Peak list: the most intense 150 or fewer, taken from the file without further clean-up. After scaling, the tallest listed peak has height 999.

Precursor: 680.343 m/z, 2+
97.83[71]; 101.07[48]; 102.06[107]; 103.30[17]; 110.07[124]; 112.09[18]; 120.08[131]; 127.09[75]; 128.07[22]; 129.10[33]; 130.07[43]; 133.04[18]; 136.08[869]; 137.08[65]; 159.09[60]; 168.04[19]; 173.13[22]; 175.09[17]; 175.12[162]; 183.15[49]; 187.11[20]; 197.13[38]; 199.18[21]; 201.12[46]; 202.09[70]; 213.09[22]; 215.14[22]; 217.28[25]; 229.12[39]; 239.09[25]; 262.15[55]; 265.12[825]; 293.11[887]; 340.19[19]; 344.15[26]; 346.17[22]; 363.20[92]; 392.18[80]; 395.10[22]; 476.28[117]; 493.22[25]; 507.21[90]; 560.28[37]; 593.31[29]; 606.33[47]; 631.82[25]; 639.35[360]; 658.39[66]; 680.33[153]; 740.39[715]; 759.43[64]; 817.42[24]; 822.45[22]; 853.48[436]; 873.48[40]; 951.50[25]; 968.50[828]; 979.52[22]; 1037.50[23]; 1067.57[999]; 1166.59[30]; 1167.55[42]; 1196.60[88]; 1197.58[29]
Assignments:
175.12,y1 +R
262.15,y2 +S
363.20,y3 +T
476.28,y4 +I
639.35,y5 +Y
740.39,y6 +T
853.48,y7 +L
968.50,y8 +D
1067.57,y9 +V
1196.60,y10 +E
293.11,b2 +YE
392.18,b3 +V
507.21,b4 +D
346.17,y3-NH3
1167.55,b10-H2O
265.12,a2
197.13,int(LT-H2O)
201.12,int(EV-CO)
215.14,int(LT)
229.12,int(EV)
344.15,int(EVD)
102.06,immonium E
112.09,immonium R-NH3
136.08,immonium Y
137.08,immonium Y isotope
Match: YEVDLTYITSR 99%
Mods: none
Molecular formula: C61H94N14O21
Calculated monoisotopic mass: 1358.6718 Da
Bonds covered: 10 of 10
Measured neutral mass: 1358.671 Da

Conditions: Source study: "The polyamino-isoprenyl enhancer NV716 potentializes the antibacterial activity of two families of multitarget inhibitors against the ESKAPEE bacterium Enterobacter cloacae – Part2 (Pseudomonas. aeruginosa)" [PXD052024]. The sample comes from Pseudomonas aeruginosa BWHPSA046. The sample: strain: PAO1; material: total cell lysate; extract: streptavidin enrichment of desthiobiotin-clicked proteins. The enzyme used for digestion was trypsin. Data acquired on Q Exactive Plus. The peak lists were processed by MaxQuant, which moves fragments of known charge to their 1+ m/z.